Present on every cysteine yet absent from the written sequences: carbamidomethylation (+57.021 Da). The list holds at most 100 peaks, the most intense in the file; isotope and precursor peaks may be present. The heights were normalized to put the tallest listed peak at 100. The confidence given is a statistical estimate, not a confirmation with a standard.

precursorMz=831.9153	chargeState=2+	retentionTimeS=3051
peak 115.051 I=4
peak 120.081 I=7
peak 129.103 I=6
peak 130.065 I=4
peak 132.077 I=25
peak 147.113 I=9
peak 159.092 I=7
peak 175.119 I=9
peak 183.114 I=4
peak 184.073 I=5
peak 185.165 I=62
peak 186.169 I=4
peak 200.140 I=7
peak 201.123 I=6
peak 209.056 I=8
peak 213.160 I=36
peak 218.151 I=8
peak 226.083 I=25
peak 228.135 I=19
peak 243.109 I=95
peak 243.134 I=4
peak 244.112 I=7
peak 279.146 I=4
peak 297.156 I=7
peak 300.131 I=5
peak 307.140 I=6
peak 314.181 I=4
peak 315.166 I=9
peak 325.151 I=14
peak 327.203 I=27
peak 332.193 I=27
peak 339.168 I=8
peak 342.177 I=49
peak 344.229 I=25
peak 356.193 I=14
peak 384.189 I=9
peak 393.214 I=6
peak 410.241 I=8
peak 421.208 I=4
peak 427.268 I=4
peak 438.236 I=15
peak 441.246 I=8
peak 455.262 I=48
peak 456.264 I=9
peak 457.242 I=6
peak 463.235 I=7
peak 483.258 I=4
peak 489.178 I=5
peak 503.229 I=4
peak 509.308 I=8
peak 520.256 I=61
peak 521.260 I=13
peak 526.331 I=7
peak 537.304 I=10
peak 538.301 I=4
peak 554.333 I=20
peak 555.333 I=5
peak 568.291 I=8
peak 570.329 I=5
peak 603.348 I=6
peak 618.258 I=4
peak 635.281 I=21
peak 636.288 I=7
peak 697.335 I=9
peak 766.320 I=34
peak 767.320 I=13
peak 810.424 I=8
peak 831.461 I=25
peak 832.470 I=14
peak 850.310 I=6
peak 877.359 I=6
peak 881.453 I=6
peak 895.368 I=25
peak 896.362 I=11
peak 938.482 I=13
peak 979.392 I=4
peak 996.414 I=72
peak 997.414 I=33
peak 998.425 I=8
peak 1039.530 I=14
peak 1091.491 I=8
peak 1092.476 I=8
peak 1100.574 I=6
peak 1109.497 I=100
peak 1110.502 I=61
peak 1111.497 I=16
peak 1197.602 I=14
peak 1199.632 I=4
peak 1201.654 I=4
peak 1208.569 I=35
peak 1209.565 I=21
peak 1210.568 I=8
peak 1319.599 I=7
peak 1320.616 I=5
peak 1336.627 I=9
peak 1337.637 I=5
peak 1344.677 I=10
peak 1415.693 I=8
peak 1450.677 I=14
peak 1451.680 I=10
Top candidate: VINQVLTEMDGMNAK (high)
PTMs: none
Molecular formula: C69H119N19O24S2
Theoretical neutral mass: 1661.8117 Da
Explained intensity: 66%
Cleavages seen: 13 of 14
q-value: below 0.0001
Measured neutral mass: 1661.816 Da
Residues the ladder does not order: V1-I2
Interpreted peaks: 147.11 is y(1) | 218.15 is y(2) | 332.19 is y(3) | 463.24 is y(4) | 520.26 is y(5) | 635.28 is y(6) | 766.32 is y(7) | 895.37 is y(8) | 996.41 is y(9) | 1109.50 is y(10) | 1208.57 is y(11) | 1336.63 is y(12) | 1450.68 is y(13) | 213.16 is b(2) | 327.20 is b(3) | 455.26 is b(4) | 554.33 is b(5) | 129.10 is y(1)-H2O | 200.14 is y(2)-H2O | 201.12 is y(2)-NH3 | 314.18 is y(3)-H2O | 315.17 is y(3)-NH3 | 503.23 is y(5)-NH3 | 618.26 is y(6)-NH3 | 877.36 is y(8)-H2O | 979.39 is y(9)-NH3 | 1091.49 is y(10)-H2O | 1092.48 is y(10)-NH3 | 1319.60 is y(12)-NH3 | 438.24 is b(4)-NH3 | 537.30 is b(5)-NH3 | 185.17 is a(2) | 427.27 is a(4) | 228.14 is internal IN | 342.18 is internal NQV | 356.19 is internal INQ | 186.17 is a(2) 13C | 456.26 is b(4) 13C | 521.26 is y(5) 13C | 555.33 is b(5) 13C | 636.29 is y(6) 13C | 767.32 is y(7) 13C | 997.41 is y(9) 13C | 998.43 is y(9) 13C2 | 1110.50 is y(10) 13C | 1111.50 is y(10) 13C2 | 1209.57 is y(11) 13C | 1210.57 is y(11) 13C2 | 1337.64 is y(12) 13C | 1451.68 is y(13) 13C
Apparently also in the isolation window: NQGMCGSCWAFSATGALEGQHAR, charge 3, m/z 832.70; its peaks: 175.12 is y(1) | 243.11 is b(2) | 300.13 is b(3) | 697.34 is y(6) | 810.42 is y(7) | 938.48 is y(9) | 1039.53 is y(10) | 1197.60 is y(12) | 1344.68 is y(13)

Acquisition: The runs appear to be proteomic (1 µg total) injections of what may be sand samples, possibly extracted with acetic acid. They fall into two groups (e1 and e2) with three runs each. Peptides were produced with trypsin as the protease. Fragment ions were generated by HCD.